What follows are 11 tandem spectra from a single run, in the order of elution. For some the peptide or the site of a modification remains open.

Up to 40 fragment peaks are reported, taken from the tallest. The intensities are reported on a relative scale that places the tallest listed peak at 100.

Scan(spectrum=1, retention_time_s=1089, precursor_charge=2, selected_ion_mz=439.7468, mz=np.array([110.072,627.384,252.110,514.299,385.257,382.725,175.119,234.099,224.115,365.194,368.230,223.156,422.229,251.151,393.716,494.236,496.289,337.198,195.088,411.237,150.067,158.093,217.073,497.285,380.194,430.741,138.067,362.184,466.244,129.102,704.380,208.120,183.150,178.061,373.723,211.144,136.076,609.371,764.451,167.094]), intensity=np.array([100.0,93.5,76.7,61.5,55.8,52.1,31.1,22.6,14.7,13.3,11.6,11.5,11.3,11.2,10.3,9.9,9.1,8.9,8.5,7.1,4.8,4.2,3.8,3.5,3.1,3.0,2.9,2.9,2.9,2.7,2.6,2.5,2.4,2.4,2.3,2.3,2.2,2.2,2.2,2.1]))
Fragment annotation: {"175.119": "y1", "385.257": "y3", "627.384": "y5", "252.110": "b2", "494.236": "b4", "704.380": "b6", "158.093": "y1-NH3", "368.230": "y3-NH3", "609.371": "y5-H2O", "234.099": "b2-H2O", "224.115": "a2", "466.244": "a4", "430.741": "prec-H2O²⁺", "183.150": "internal-LP-CO", "211.144": "internal-LP", "110.072": "immonium H"}
Matches: {"HNELPLR": "70%", "another sequence or form": "30%"}
Precursor neutral mass: 877.479 Da

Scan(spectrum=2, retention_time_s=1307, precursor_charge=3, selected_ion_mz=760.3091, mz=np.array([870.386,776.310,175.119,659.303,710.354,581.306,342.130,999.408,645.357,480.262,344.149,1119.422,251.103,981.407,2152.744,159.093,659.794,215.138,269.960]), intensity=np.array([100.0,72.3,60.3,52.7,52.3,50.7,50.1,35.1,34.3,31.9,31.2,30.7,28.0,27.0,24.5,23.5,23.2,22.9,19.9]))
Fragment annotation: {"175.119": "y1", "480.262": "y4", "581.306": "y5", "710.354": "y6", "870.386": "y7", "999.408": "y8", "776.310": "b6", "981.407": "y8-H2O", "342.130": "internal-PED"}
Matches: {"KPC(+57.02)EC(+57.02)TPEDYEC(+57.02)ETGFTR": "90%"}
Bonds covered: 7 of 17
Precursor neutral mass: 2277.905 Da

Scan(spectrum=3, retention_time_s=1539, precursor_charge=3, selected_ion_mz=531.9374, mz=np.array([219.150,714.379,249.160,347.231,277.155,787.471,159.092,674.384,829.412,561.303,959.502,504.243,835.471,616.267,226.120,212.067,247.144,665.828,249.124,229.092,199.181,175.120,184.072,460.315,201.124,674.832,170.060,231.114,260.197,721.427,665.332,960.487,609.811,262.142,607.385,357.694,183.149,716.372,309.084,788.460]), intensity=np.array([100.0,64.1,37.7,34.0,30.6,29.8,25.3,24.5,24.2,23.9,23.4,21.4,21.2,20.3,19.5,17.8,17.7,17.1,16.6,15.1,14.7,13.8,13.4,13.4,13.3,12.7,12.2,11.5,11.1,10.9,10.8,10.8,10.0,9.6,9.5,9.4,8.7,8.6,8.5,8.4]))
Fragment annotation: {"262.142": "y2", "504.243": "y4", "714.379": "y6", "357.694": "y6²⁺", "829.412": "y7", "609.811": "y10²⁺", "247.144": "b2", "665.332": "y11-H2O²⁺", "665.828": "y11-NH3²⁺", "219.150": "a2"}
Matches: {"FVEFNKDPLNQDK": "99%"}
Bonds covered: 6 of 12
Precursor neutral mass: 1592.790 Da
Further peaks fit a co-eluting peptide: NNNNFISLK (2+, m/z 532.28): b2 229.092, y2 260.197, y3 347.231, y4 460.315, y5 607.385, y6 721.427, y7 835.471

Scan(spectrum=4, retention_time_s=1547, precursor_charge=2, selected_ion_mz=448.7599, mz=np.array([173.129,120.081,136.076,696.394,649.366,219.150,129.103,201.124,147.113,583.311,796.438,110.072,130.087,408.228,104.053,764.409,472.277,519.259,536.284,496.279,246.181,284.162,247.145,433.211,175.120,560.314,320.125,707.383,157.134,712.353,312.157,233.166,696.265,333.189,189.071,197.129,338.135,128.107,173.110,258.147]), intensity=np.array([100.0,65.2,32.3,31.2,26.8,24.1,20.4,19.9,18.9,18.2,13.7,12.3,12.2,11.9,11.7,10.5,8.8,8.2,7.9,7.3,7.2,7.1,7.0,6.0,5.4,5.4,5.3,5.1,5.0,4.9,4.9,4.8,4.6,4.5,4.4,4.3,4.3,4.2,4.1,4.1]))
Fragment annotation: {"147.113": "y1", "246.181": "y2", "496.279": "y4", "583.311": "y5", "696.394": "y6", "201.124": "b2", "129.103": "y1-H2O", "130.087": "y1-NH3", "173.129": "a2", "320.125": "internal-SSY-H2O", "338.135": "internal-SSY", "136.076": "immonium Y"}
Matches: {"SIISSYVK": "99%"}
Bonds covered: 5 of 7
Precursor neutral mass: 895.505 Da

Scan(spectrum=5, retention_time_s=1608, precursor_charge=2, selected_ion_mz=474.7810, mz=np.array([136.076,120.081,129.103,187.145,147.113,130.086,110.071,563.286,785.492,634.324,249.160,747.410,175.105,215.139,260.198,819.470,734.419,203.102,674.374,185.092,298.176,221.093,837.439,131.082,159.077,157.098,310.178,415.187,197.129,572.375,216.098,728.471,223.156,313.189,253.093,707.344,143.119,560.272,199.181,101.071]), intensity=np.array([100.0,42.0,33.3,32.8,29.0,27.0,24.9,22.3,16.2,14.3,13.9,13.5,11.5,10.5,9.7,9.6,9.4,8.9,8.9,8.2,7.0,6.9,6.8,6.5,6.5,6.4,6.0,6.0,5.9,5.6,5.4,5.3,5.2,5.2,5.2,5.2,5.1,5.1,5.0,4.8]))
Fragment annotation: {"147.113": "y1", "260.198": "y2", "572.375": "y5", "728.471": "y7", "785.492": "y8", "221.093": "b2", "129.103": "y1-H2O", "130.086": "y1-NH3", "313.189": "internal-LQA", "101.071": "immonium Q", "136.076": "immonium Y"}
Matches: {"YGGVLQAIK": "99%"}
Bonds covered: 5 of 8
Precursor neutral mass: 947.547 Da

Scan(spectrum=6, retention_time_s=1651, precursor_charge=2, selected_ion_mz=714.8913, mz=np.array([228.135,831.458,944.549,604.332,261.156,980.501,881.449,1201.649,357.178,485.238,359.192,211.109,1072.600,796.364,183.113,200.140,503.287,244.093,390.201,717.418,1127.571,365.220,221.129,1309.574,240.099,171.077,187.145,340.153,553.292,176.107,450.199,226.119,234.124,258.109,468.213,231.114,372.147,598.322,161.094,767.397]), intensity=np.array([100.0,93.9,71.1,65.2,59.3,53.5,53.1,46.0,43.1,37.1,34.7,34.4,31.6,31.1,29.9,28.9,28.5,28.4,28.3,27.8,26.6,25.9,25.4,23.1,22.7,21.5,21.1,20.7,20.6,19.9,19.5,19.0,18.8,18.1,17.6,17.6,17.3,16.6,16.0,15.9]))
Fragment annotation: {"261.156": "y2", "390.201": "y3", "503.287": "y4", "604.332": "y5", "717.418": "y6", "831.458": "y7", "944.549": "y8", "1072.600": "y9", "1201.649": "y10", "228.135": "b2", "357.178": "b3", "485.238": "b4", "598.322": "b5", "211.109": "b2-NH3", "340.153": "b3-NH3", "468.213": "b4-NH3", "200.140": "a2", "240.099": "internal-EQ-H2O", "244.093": "internal-NE", "258.109": "internal-EQ"}
Matches: {"LNEQINITLENK": "99%"}
Bonds covered: 9 of 11
Precursor neutral mass: 1427.768 Da
Further peaks fit a co-eluting peptide: STNFVNSDTVFAK (2+, m/z 715.35): y3 365.220, b4 450.199, y7 767.397, y10 1127.571

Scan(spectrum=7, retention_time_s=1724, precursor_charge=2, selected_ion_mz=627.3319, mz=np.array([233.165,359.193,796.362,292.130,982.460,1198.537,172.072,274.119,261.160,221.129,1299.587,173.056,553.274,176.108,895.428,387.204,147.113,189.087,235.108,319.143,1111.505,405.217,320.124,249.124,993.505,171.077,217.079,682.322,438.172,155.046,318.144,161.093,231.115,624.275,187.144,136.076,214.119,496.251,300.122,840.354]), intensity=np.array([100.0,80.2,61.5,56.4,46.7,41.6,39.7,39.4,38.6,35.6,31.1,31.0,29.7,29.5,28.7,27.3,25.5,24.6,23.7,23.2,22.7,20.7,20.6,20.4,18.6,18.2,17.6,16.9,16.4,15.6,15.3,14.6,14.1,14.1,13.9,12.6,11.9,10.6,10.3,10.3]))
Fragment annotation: {"147.113": "y1", "993.505": "y8", "261.160": "b2", "233.165": "a2", "136.076": "immonium Y"}
Matches: {"FINYINNDLK": "60%", "another sequence or form": "40%"}
Precursor neutral mass: 1252.649 Da
Further peaks fit a co-eluting peptide: GNFLFTSESVNEGHPDK (3+, m/z 626.63): b2 172.072, b3 319.143, y3 359.193, y4 496.251, y5 553.274, y7 796.362, y8 895.428, y9 982.460, y10 1111.505, y11 1198.537, y12 1299.587

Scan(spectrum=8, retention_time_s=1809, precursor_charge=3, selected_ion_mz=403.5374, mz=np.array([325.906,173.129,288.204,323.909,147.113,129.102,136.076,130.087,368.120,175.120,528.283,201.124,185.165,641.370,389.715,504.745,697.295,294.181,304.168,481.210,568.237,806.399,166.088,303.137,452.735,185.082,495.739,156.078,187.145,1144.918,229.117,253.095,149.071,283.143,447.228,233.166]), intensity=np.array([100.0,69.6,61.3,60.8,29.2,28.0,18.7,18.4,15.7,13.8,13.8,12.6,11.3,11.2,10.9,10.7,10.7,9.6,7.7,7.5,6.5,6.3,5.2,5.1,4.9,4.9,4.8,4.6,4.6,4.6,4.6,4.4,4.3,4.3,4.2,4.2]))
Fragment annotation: {"147.113": "y1", "294.181": "y2", "528.283": "y4", "641.370": "y5", "389.715": "y6²⁺", "447.228": "y7²⁺", "504.745": "y8²⁺", "201.124": "b2", "568.237": "b5", "129.102": "y1-H2O", "130.087": "y1-NH3", "495.739": "y8-H2O²⁺", "173.129": "a2", "368.120": "internal-DDH"}
Matches: {"SLDDHISFFK": "99%"}
Bonds covered: 7 of 9
Precursor neutral mass: 1207.590 Da

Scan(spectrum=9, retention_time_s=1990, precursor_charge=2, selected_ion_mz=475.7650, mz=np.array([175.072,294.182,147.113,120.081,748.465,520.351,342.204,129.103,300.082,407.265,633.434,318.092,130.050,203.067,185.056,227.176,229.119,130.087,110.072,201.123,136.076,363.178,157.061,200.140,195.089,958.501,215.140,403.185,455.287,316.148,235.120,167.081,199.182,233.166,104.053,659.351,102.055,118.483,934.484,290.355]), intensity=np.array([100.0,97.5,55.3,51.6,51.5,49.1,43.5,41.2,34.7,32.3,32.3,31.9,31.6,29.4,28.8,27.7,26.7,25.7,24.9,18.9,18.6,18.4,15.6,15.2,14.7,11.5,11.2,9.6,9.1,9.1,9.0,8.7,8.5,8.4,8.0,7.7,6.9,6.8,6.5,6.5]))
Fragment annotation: {"147.113": "y1", "294.182": "y2", "407.265": "y3", "520.351": "y4", "633.434": "y5", "748.465": "y6", "203.067": "b2", "318.092": "b3", "129.103": "y1-H2O", "130.087": "y1-NH3", "185.056": "b2-H2O", "300.082": "b3-H2O", "175.072": "a2", "199.182": "internal-IL-CO", "201.123": "internal-DI-CO", "227.176": "internal-IL", "229.119": "internal-DI", "316.148": "internal-SDI", "342.204": "internal-DIL", "455.287": "internal-DILI", "120.081": "immonium F"}
Matches: {"DSDILIFK": "99%"}
Bonds covered: 6 of 7
Precursor neutral mass: 949.515 Da

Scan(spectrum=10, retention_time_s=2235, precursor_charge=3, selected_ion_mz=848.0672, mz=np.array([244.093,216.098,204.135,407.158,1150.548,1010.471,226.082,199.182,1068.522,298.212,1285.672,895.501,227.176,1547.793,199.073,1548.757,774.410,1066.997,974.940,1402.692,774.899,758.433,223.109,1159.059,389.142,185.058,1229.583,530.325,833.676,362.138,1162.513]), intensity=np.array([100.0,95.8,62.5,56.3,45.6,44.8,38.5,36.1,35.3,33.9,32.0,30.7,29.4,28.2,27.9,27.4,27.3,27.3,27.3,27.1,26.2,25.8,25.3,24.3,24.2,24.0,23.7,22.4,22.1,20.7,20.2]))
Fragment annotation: {"204.135": "y2", "530.325": "y5", "758.433": "y7", "895.501": "y8", "1547.793": "y13", "774.410": "y13²⁺", "1068.522": "y19²⁺", "244.093": "b2", "407.158": "b3", "226.082": "b2-H2O", "389.142": "b3-H2O", "216.098": "a2", "199.182": "internal-II-CO", "227.176": "internal-II"}
Matches: {"NEYSGDESIDFYNLHDIINVGK": "90%"}
Bonds covered: 7 of 21
Precursor neutral mass: 2541.180 Da

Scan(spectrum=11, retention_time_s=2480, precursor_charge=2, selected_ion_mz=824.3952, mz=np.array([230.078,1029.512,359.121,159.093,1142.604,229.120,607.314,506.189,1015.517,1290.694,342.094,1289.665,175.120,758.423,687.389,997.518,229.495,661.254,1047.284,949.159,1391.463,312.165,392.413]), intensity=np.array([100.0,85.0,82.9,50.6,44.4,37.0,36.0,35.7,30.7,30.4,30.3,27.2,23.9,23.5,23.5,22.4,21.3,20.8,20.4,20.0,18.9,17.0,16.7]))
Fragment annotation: {"607.314": "y5", "1029.512": "y8", "1142.604": "y9", "1289.665": "y10", "230.078": "b2", "359.121": "b3", "506.189": "b4", "342.094": "b3-NH3"}
Matches: {"NDEFIFFQMESLK": "90%"}
Bonds covered: 5 of 12
Precursor neutral mass: 1646.776 Da

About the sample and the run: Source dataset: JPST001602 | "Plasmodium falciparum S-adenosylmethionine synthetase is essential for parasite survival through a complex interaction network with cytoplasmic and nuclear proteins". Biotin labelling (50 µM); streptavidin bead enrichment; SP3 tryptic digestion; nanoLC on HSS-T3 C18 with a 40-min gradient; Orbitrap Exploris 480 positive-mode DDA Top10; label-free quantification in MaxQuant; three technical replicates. Experimental condition: organism: Plasmodium falciparum; strain: NF54; extract: streptavidin pull-down of biotinylated proteins; method: nanoLC-MS/MS Orbitrap Exploris 480 DDA positive mode. Proteolytic enzyme: trypsin. For these spectra the fragmentation method was HCD.